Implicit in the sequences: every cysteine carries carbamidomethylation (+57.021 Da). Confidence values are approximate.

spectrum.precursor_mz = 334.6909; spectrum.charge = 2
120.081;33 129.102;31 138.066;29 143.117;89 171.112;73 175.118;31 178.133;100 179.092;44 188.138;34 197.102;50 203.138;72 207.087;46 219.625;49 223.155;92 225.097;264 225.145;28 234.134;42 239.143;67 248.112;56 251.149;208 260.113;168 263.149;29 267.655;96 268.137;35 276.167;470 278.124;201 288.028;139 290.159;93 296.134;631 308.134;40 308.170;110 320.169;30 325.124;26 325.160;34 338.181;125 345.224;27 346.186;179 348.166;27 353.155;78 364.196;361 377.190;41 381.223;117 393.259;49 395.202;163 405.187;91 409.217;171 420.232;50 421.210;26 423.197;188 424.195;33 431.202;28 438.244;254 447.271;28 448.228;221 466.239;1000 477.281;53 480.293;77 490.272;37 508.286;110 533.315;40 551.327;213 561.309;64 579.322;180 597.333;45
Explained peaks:
203.138: y2 +LA
597.333: y6
296.134: b3 +ASH
409.217: b4 +L
466.239: b5 +G
579.322: b6 +L
278.124: b3-H2O
448.228: b5-H2O
561.309: b6-H2O
268.137: a3
381.223: a4
438.244: a5
551.327: a6
308.170: internal HLG
320.169: internal SHL-H2O
338.181: internal SHL
395.202: internal SHLG
Possible peptides:
#1 ASHLGLA [very high]
Modified residues: none
Precursor mass error: +2.9 ppm
Matched intensity: 48%
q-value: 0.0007
Protein match: Complement C3 (C3, P01024)
Position in protein: 741-747
Precursor neutral mass: 667.367 Da
Peptide ends: one end was not made by the enzyme

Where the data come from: The material is from Homo sapiens. Digestion protease: trypsin. Fragmentation: HCD; instrument: Q Exactive HF.